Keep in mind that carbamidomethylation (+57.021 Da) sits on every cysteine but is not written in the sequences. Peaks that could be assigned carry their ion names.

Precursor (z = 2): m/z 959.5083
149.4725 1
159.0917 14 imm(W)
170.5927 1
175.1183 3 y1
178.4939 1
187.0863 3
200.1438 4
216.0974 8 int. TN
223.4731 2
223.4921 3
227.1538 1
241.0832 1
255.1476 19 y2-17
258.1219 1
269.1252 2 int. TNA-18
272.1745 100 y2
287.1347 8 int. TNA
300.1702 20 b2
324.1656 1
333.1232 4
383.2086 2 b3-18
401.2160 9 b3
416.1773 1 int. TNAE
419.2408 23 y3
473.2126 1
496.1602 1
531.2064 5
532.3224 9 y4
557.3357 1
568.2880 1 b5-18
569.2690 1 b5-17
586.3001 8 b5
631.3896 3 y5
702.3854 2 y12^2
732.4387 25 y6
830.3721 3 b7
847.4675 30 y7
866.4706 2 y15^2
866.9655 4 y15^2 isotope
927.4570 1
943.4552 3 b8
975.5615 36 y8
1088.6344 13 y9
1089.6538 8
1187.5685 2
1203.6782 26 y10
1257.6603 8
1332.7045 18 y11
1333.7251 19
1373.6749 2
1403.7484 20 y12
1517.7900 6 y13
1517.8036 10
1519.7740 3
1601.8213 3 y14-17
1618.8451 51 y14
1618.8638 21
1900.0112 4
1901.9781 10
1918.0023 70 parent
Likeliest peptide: WITNAEDIKDTVLFPR (0.99)
Molecular formula: C88H136N22O26
Mass error: +1.3 ppm
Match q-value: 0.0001
From protein: Asparagine--tRNA ligase (asnS, A0A060HUY8)
Residues: 417-432
Taxon: Nitrososphaera viennensis
Observed mass: 1917.002 Da
Residues whose order the peaks leave open: none

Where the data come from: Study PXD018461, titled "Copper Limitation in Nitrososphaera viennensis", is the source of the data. The sample was obtained from Nitrososphaera viennensis EN76. Sample details: strain: EN76; material: cells; treatment: copper limitation (TETA chelator); time: 13 days; extract: TRIzol protein extract. The proteins were cleaved with trypsin. The mass spectrometer used for acquisition was Q Exactive Plus. Multiply charged fragments may be listed at their singly charged m/z, since the data were charge-deconvoluted.